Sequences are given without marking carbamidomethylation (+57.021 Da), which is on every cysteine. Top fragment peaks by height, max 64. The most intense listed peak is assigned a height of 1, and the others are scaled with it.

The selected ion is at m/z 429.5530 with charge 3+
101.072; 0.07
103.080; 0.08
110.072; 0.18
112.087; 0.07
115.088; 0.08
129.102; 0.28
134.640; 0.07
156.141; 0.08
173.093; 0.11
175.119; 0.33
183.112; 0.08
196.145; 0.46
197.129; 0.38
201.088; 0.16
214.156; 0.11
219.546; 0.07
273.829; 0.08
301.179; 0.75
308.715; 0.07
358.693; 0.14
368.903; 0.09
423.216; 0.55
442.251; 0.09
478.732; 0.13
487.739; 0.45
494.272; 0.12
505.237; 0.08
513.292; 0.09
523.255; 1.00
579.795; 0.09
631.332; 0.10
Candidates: {"QLAEEDAARQR": 0.99}
Modifications: none | Theoretical neutral mass: 1285.6375 Da | Precursor mass error: -0.2 ppm | Matched intensity: 64% | Backbone bonds with an ion: 7 of 10 | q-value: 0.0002 | Protein: Plectin (PLEC, Q15149) | Neutral mass: 1285.637 Da | Residues the ladder does not order: A7-Q10
Marked peaks: 175.119: y1, 301.179: y5^2+, 358.693: y6^2+, 423.216: y7^2+, 487.739: y8^2+, 523.255: y9^2+, 579.795: y10^2+, 442.251: y3-NH3, 513.292: y4-NH3, 478.732: y8-H2O^2+, 101.072: a1, 214.156: a2, 173.093: internal-AE-CO, 201.088: internal-AE, 112.087: Imm-R-NH3

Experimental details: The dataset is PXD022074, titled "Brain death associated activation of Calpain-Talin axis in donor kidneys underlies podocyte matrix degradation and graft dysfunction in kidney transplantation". Organism of origin: Homo sapiens. Conditions of this sample: run type: fraction series; material: kidney cortex biopsy, pooled; fraction: gel slice 03. The digest was prepared with trypsin. What were the spectra measured on? Q Exactive HF.